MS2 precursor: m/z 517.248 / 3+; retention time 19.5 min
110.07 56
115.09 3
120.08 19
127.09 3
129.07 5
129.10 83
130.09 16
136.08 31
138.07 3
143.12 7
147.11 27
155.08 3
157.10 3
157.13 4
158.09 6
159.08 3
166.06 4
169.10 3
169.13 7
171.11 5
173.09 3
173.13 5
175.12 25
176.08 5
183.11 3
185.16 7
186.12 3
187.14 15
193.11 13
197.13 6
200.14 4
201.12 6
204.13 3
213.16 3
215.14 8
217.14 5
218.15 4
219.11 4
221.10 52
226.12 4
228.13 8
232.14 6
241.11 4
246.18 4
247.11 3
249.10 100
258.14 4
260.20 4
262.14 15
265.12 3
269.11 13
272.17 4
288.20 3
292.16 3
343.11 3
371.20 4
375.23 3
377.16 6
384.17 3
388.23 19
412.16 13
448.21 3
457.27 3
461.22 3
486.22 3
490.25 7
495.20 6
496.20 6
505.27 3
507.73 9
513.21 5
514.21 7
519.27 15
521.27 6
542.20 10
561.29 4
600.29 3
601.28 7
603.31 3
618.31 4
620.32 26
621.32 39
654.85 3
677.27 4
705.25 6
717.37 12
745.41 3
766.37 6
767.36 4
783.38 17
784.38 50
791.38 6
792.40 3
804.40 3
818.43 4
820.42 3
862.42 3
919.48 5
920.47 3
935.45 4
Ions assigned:
  129.10 y1-H2O
  110.07 imm H
  136.08 imm Y
  147.11 y1
  130.09 y1-NH3
  262.14 y2
  269.11 b2
  717.37 y6
  542.20 b5
  490.25 y4
  601.28 y5-NH3
  514.21 a5
  377.16 y3
  705.25 b6
  618.31 y5
  241.11 a2
  600.29 y5-H2O
Matches:
1) HMGTDYKVQIDDK (0.99)
Modifications: none; Bonds covered: 9 of 12; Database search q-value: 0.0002; Precursor neutral mass: 1548.722 Da

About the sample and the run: Experimental condition: organism: human gut metagenome; material: feces (ex vivo cultured gut microbiota). The enzyme used for digestion was trypsin. Fragmentation: HCD; instrument: Orbitrap Exploris 480.